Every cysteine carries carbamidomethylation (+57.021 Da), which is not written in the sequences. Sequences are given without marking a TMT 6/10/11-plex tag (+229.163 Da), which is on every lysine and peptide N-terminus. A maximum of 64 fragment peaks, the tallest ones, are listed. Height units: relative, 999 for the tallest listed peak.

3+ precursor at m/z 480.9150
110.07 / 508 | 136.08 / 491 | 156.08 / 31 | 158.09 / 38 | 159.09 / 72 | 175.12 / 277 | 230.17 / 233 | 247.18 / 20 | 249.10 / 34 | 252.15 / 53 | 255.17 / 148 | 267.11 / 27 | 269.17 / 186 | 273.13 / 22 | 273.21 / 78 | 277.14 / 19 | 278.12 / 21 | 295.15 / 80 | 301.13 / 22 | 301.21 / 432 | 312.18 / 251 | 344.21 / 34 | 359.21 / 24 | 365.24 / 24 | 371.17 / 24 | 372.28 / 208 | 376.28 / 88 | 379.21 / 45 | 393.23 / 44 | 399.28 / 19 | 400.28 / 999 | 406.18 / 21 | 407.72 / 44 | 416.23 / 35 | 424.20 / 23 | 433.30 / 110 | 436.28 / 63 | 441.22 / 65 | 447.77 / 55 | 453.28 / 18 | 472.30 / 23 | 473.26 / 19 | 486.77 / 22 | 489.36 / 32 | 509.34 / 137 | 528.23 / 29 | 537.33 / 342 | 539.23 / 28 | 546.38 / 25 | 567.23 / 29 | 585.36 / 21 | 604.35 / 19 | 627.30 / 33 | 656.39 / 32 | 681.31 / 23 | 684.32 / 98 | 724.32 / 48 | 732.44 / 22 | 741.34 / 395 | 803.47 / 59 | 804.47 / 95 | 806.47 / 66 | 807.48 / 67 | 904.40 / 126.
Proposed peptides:
  AVHYGGWEHR - 99%
Modified residues: only the fixed ones
Calculated mass: 1439.7261 Da
Precursor mass error: -2.0 ppm
Backbone bonds with an ion: 9 of 9
From protein: Neutral alpha-glucosidase AB (Ganab, Q8BHN3)
Precursor neutral mass: 1439.723 Da
Order taken from the database: none
Peak identities: 400.28: b2, 110.07: immonium H, 136.08: immonium Y, 301.21: b1, 741.34: y6, 537.33: b3, 175.12: y1, 312.18: y2, 230.17: cleaved tag, 372.28: a2, 269.17: b3^2, 509.34: a3, 904.40: y7, 684.32: y5, 295.15: y2-17, 273.21: a1, 159.09: immonium W, 441.22: y3, 724.32: y6-17, 379.21: b5^2, 407.72: b6^2, 158.09: y1-17, 249.10: internal EH-18, 627.30: y4, 267.11: internal EH, 371.17: y6^2, 424.20: y3-17, 301.13: internal HY, 273.13: internal HY-28

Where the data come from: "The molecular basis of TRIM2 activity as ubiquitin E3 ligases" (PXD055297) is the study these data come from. Species listed for the study: Homo sapiens and Mus musculus. The sample: method: TMT isobaric labelling, high pH reversed-phase fractionation, nanoLC-MS/MS DDA; fraction: fraction 10. Digestion: trypsin. For these spectra the fragmentation method was HCD.